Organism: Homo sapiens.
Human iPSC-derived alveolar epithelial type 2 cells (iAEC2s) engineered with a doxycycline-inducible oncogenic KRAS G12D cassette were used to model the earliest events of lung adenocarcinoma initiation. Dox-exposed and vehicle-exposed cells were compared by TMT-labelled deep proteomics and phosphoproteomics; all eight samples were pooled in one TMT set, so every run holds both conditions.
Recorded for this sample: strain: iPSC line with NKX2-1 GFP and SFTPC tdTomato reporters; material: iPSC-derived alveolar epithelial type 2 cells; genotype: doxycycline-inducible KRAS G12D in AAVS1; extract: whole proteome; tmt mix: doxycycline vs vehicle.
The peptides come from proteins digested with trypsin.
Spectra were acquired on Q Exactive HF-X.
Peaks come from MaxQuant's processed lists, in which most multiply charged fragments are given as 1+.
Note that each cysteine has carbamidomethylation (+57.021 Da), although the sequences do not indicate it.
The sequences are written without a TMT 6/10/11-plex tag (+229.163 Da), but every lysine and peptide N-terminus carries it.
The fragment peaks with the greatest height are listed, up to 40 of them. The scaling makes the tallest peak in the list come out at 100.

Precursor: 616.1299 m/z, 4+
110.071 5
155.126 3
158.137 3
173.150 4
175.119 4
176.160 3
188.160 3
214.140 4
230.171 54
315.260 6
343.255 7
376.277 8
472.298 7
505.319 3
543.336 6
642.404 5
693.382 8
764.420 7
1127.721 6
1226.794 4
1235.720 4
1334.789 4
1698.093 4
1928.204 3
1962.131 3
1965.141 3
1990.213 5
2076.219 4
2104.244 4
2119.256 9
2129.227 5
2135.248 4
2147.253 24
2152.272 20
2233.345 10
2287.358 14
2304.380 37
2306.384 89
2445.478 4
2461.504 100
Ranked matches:
- IEAVQKVNKAGMEK (99%)
Modified residues: only the fixed ones; Chemical formula: C98[13C]16H197N23[15N]4O29S; Calculated monoisotopic mass: 2460.4909 Da; Error: -0.2 ppm; Intensity explained: 50%; Backbone bonds with an ion: 10 of 13; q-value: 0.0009; Taxon: Homo sapiens; Order taken from the database: Q5-K6, N8-K9, G11-M12
Peak identities: [(2461.50, "p"), (230.17, "whole tag"), (2119.26, "y13"), (693.38, "y4"), (376.28, "y1"), (343.26, "b1"), (472.30, "b2"), (764.42, "y5"), (543.34, "b3"), (315.26, "a1"), (1127.72, "b6"), (642.40, "b4"), (1990.21, "y12"), (1698.09, "b9"), (1235.72, "y7"), (1226.79, "b7"), (1334.79, "y8"), (505.32, "y2")]